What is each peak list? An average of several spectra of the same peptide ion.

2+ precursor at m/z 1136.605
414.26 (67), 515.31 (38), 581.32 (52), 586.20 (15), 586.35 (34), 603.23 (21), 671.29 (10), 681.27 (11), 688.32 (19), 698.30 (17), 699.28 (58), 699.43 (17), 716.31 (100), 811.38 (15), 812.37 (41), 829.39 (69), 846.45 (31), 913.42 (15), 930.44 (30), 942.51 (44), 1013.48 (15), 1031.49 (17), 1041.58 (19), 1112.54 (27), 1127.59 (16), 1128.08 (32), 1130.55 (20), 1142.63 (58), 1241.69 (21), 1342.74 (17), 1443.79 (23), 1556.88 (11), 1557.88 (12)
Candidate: ANSESNIITTVTVNEIATPGLK
How sure: high, 99%
Modifications: none
Formula: C97H166N26O36
Explained intensity: 89%
Backbone bonds with an ion: 12 of 21
Residues whose order the peaks leave open: A1-N6, N14-E15, P19-K22
Ions assigned:
414.26,y4
515.31,y5
586.20,b6-NH3
586.35,y6
603.23,b6
688.32,a7
698.30,b7-H2O
699.28,b7-NH3
699.43,y7
716.31,b7
811.38,b8-H2O
812.37,b8-NH3
829.39,b8
913.42,b9-NH3
930.44,b9
942.51,y9
1013.48,b10-H2O
1031.49,b10
1041.58,y10
1112.54,b11-H2O
1127.59,parent-H2O^2+
1128.08,parent-NH3^2+
1130.55,b11
1142.63,y11
1241.69,y12
1342.74,y13
1443.79,y14
1556.88,y15
1557.88,y15 isotope

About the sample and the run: This one is from Zea mays. Fragmentation by CID.